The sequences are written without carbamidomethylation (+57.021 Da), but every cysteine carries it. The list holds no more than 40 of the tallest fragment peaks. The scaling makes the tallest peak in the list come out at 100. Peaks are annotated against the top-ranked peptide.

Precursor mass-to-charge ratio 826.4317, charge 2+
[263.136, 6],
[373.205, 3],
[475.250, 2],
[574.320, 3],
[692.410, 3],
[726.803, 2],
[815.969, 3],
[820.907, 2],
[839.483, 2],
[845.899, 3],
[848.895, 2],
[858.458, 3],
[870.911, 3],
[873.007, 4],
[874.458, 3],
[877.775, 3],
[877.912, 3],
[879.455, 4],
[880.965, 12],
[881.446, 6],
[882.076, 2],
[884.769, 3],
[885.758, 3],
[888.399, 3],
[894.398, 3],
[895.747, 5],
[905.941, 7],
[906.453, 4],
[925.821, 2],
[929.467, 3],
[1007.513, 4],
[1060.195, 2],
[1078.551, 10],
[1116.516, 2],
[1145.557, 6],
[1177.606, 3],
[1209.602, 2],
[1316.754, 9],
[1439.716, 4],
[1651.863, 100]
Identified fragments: [(475.250, "b4"), (574.320, "b5"), (879.455, "y7"), (1007.513, "y8"), (1078.551, "y9"), (1177.606, "y10"), (1439.716, "y12"), (1651.863, "p")]
First choice: VIDFVAQFEDELVK
Assignment confidence: 0.90
Also possible: none found
Elemental formula: C77H118N16O24; Bonds covered: 5 of 13; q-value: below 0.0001; Protein match: Type III restriction-modification system subunit M (CSP5_1792, A0A1N5WEL5); Residues: 263-276; Taxon: Cuniculiplasma divulgatum

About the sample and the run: Organism of origin: Cuniculiplasma divulgatum. Sample conditions: strain: S5 (JCM 30642T); material: cells; medium: modified DSMZ medium 88. Protease: trypsin.